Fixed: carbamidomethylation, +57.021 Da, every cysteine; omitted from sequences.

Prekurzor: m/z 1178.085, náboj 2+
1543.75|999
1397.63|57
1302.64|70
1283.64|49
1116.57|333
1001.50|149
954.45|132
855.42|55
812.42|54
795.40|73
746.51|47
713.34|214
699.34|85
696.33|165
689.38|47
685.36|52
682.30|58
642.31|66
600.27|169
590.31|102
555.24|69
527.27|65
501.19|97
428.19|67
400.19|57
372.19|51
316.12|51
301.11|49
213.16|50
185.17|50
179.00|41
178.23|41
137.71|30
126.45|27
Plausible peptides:
- IVNGEEAVPGSWPW(+15.99)QVSLQDK (very weak, 30%)
- IVNGEEAVPGSWP(+15.99)WQVSLQDK (very weak, 10%)
The fragments leave the site open.
Matched peaks (first sequence): 185.17 -> a_2+ | 213.16 -> b_2+ | 301.11 -> internal NGE | 372.19 -> y_3-H2O+ | 428.19 -> internal PW(+15.99)Q | 590.31 -> y_5+ | 642.31 -> b_6+ | 689.38 -> y_6+ | 696.33 -> b_7-NH3+ | 713.34 -> b_7+ | 795.40 -> b_8-NH3+ | 812.42 -> b_8+ | 1001.50 -> y_8-H2O+ | 1116.57 -> y_9+ | 1302.64 -> y_10+ | 1543.75 -> y_13+

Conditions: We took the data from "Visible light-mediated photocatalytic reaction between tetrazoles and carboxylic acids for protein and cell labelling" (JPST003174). Proteins were proteolysed with trypsin. Fragmentation was done with HCD.